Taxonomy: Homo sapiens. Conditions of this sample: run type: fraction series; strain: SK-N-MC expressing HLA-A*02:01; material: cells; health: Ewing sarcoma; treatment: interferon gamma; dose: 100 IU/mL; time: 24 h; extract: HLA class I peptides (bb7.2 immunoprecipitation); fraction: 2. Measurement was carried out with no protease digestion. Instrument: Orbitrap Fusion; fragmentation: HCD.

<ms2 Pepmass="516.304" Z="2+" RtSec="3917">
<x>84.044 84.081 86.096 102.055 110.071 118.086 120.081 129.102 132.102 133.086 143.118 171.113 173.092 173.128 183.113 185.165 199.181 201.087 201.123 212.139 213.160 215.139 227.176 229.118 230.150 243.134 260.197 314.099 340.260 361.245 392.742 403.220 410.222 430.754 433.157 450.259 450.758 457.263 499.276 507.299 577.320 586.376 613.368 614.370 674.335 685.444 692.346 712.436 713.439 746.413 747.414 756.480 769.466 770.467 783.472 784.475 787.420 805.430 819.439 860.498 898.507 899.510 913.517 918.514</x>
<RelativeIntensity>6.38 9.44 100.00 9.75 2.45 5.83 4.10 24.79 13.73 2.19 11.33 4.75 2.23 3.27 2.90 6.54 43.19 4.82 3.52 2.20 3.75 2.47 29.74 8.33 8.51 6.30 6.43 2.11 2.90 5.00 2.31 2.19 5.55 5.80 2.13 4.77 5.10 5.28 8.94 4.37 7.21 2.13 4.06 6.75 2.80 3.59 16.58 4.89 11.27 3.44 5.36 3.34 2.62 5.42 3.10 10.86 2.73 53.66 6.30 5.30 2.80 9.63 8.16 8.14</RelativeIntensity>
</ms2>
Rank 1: LLLDSETKL
Assignment confidence: 99%
Mods: none
Monoisotopic mass: 1030.5910 Da
Bond coverage: 7 of 8
Source protein: NEDD4-binding protein 2 (N4BP2, Q86UW6)
Measured neutral mass: 1030.593 Da
Residues whose order the peaks leave open: S5-E6
Fragment annotation: imm(E-H2O) (84.044), imm(K-NH3) (84.081), imm(L/I) (86.096), imm(E) (102.055), y1 (132.102), a2 (199.181), internal LD-CO (201.123), internal TK-H2O (212.139), b2 (227.176), internal LD (229.118), internal TK (230.150), y2 (260.197), b3 (340.260), y3 (361.245), y7^2+ (403.220), internal DSET (433.157), b8^2+ (450.758), p-H2O^2+ (507.299), y5 (577.320), y6-H2O (674.335), y6 (692.346), y7-H2O (787.420), y7 (805.430), y8 (918.514)